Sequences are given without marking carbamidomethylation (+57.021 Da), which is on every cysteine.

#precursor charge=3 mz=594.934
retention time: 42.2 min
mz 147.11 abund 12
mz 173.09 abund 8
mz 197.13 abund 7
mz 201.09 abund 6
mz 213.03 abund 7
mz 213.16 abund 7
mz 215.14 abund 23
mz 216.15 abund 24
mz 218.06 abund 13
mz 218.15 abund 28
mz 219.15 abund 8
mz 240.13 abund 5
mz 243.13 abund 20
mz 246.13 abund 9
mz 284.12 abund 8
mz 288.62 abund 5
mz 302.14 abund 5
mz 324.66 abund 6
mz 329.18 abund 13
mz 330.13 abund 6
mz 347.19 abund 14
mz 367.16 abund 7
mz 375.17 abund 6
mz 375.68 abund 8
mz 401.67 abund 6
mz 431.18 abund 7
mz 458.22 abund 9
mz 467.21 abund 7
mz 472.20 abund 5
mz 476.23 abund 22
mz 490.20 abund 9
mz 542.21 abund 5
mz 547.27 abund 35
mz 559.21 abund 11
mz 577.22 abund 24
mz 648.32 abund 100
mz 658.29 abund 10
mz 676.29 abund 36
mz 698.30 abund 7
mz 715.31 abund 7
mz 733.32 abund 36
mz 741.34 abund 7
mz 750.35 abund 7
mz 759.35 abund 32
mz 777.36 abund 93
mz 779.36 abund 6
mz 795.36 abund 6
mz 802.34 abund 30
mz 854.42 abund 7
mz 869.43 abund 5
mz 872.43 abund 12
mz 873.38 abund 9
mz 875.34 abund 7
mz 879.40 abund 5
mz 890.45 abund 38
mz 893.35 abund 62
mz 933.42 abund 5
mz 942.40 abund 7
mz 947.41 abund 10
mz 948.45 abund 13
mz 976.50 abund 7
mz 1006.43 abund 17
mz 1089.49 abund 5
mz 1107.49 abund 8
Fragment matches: 147.11 y1, 218.15 y2, 347.19 y3, 476.23 y4, 547.27 y5, 648.32 y6, 324.66 y6(2+), 777.36 y7, 890.45 y8, 1107.49 y10, 375.17 b3, 490.20 b4, 577.22 b5, 676.29 b6, 733.32 b7, 367.16 b7(2+), 893.35 b8, 1006.43 b9, 329.18 y3-H2O, 458.22 y4-H2O, 759.35 y7-H2O, 872.43 y8-H2O, 1089.49 y10-H2O, 559.21 b5-H2O, 658.29 b6-H2O, 715.31 b7-H2O, 875.34 b8-H2O, 173.09 internal-TA, 201.09 internal-AE, 215.14 internal-LE-CO, 218.06 internal-GC, 243.13 internal-LE, 284.12 internal-DSV-H2O, 302.14 internal-DSV, 431.18 internal-ETAE
Match: KMDDSVGCLETAEEAK
Confidence: 99%
Not ruled out: none
Mods: only the fixed ones
Chemical formula: C71H119N19O30S2
Intensity explained: 75%
Backbone bonds with an ion: 13 of 15
Neutral mass: 1781.780 Da

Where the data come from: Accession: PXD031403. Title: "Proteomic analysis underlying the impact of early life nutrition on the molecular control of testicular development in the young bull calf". The sample is from Bos taurus. Sample details: material: testes parenchyma. Digestion enzyme: trypsin. Spectra from Q Exactive, fragmentation method HCD.